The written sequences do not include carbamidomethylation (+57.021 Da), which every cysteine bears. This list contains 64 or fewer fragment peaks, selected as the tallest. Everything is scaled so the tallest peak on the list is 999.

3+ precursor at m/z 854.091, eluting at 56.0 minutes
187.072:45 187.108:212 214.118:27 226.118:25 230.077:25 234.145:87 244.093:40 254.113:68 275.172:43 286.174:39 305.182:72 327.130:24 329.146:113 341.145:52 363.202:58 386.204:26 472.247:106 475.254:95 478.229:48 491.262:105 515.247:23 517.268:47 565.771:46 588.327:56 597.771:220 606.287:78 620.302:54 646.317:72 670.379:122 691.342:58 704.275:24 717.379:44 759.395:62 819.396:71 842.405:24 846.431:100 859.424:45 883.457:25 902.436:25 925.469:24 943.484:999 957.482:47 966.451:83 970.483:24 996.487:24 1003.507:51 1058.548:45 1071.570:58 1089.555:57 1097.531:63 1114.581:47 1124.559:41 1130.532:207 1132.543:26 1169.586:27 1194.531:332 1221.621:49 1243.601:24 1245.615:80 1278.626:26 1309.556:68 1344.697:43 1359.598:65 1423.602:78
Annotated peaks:
mz,ion
670.379,b6
475.254,y4
588.327,y5
1058.548,y9
717.379,y6
275.172,y2
1124.559,b10
1169.586,y10-NH3
386.204,y3-H2O
996.487,b9
Interpretation: KALELDPDNQSYQNNLEIAEQK [0.90]
Modified residues: none
Explained intensity: 10%
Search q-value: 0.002
Protein: SGTA homodimerisation domain-containing protein (DPMN_081210, A0A9D3Y5L1)
Taxon: Dreissena polymorpha
Measured neutral mass: 2559.251 Da
Order not shown by the fragments: K1-D6, P7-N9, S11-Q13, N14-L16, A19-E20, Q21-K22

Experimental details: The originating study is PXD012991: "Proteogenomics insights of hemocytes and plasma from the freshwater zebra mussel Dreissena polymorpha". Sample source (organism): Dreissena polymorpha. The digesting enzyme was trypsin. What were the spectra measured on? Q Exactive.